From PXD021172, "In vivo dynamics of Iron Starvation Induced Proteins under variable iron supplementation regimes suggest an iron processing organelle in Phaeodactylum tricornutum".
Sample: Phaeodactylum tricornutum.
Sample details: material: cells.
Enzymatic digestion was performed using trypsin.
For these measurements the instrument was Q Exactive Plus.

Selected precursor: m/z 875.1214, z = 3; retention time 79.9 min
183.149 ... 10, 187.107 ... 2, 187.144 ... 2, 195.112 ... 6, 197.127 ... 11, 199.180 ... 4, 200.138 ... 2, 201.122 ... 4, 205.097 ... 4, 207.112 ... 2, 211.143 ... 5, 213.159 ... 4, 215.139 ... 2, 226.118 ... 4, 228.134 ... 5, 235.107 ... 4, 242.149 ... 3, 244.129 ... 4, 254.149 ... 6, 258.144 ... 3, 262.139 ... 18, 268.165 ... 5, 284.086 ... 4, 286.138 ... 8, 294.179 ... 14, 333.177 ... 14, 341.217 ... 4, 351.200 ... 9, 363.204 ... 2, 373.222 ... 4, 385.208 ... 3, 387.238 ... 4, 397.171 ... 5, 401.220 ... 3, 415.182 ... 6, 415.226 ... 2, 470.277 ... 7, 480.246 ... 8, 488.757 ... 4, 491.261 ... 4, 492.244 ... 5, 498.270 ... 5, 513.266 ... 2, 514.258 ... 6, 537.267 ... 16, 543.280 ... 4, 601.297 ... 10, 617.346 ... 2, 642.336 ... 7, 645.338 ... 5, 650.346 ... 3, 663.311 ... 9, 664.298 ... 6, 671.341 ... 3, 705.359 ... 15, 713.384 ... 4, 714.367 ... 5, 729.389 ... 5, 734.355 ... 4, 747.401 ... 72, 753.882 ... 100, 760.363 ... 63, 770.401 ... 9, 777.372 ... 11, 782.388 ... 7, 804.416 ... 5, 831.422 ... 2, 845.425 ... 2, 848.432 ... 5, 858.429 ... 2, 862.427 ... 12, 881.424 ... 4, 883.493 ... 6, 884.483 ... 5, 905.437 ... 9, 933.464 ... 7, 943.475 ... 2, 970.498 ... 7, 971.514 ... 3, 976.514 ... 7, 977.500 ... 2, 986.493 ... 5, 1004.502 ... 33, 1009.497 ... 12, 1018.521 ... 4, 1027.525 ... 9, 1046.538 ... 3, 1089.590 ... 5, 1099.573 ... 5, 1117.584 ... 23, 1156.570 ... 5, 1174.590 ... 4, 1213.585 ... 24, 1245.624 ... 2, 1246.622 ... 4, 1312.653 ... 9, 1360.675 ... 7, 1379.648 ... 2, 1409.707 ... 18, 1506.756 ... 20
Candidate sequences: not identified
Measured neutral mass: 2622.342 Da